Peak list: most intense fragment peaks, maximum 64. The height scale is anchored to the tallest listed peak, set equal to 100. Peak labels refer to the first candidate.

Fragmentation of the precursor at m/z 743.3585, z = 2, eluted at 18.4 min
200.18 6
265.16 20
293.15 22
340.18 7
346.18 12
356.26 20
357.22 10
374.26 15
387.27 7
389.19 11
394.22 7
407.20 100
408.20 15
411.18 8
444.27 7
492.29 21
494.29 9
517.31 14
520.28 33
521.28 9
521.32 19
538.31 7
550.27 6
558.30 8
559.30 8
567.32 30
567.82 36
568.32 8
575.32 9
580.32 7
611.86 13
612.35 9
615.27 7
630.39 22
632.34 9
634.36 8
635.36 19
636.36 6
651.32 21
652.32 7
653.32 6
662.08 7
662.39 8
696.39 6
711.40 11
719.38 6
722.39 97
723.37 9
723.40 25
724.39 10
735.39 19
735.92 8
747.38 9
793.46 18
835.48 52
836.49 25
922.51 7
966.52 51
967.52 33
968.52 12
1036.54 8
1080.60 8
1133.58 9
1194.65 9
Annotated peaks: 374.26 = y3 +AQR, 521.32 = y4 +F, 635.36 = y5 +N, 722.39 = y6 +S, 835.48 = y7 +L, 966.52 = y8 +M, 662.08 = y11²⁺ +ENI, 293.15 = b2 +YE, 407.20 = b3 +N, 520.28 = b4 +I, 651.32 = b5 +M, 356.26 = y3-H2O, 389.19 = b3-H2O, 634.36 = b5-NH3, 747.38 = b6-NH3, 265.16 = a2, 492.29 = a4, 408.20 = b3 13C, 636.36 = y5 13C, 652.32 = b5 13C, 723.37 = y6 13C, 836.49 = y7 13C, 967.52 = y8 13C
Possible sequences: {"YENIMLSNFAQR": 0.99}
Elemental formula: C65H100N18O20S | Monoisotopic mass: 1484.7082 Da | Error: -3.9 ppm | Explained intensity: 58% | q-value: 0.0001 | Organism: Saccharomyces cerevisiae | Precursor neutral mass: 1484.702 Da | Order not fixed by the main ion series: A10-R12

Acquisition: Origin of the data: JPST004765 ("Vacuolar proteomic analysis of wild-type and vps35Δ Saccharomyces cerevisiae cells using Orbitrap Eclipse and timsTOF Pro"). The sample was obtained from Saccharomyces cerevisiae. Recorded for this sample: strain: BY4741; material: isolated vacuoles; genotype: vps35 deletion; time: stationary phase. Digestion enzyme: trypsin. MS2 resolution: low (0.5 m/z tolerance).